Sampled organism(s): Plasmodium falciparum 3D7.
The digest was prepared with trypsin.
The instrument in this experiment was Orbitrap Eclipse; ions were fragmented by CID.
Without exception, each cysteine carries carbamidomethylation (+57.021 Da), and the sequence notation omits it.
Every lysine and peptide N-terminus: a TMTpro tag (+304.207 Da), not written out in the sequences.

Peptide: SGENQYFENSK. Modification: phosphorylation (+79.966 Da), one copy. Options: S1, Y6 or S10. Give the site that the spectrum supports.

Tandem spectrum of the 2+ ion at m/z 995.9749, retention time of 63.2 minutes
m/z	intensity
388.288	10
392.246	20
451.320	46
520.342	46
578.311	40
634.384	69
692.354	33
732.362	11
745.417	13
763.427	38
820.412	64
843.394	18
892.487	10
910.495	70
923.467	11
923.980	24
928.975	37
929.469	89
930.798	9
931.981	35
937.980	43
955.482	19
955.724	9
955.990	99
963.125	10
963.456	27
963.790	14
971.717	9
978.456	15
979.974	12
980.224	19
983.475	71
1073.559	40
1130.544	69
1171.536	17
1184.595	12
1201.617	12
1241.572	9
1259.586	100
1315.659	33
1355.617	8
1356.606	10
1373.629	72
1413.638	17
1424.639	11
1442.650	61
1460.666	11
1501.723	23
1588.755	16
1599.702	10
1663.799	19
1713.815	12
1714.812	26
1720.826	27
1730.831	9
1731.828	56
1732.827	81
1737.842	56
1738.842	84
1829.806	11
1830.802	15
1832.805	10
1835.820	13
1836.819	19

For b6 at 983.475, b8 at 1259.586 and b9 at 1373.629, S10 gives a match and placement on Y6 gives none. The observation of b6 at 983.475, b8 at 1259.586 and b9 at 1373.629 is consistent with S10 and inconsistent with S1. Answer: S10 (SGENQYFENS[+79.9663]K).

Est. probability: 0.99
Annotated peaks: 451.32 -> y1; 732.36 -> y3; 1171.54 -> y6; 1413.64 -> y8; 1599.70 -> y10; 392.25 -> b1; 578.31 -> b3; 692.35 -> b4; 820.41 -> b5; 983.48 -> b6; 1130.54 -> b7; 1259.59 -> b8; 1373.63 -> b9; 520.34 -> y2-98; 634.38 -> y3-98; 763.43 -> y4-98; 843.39 -> y4-18; 910.50 -> y5-98; 1073.56 -> y6-98; 1201.62 -> y7-98; 1315.66 -> y8-98; 1501.72 -> y10-98; 1241.57 -> b8-18; 1355.62 -> b9-18; 1356.61 -> b9-17; 1442.65 -> b10-98; 955.48 -> a6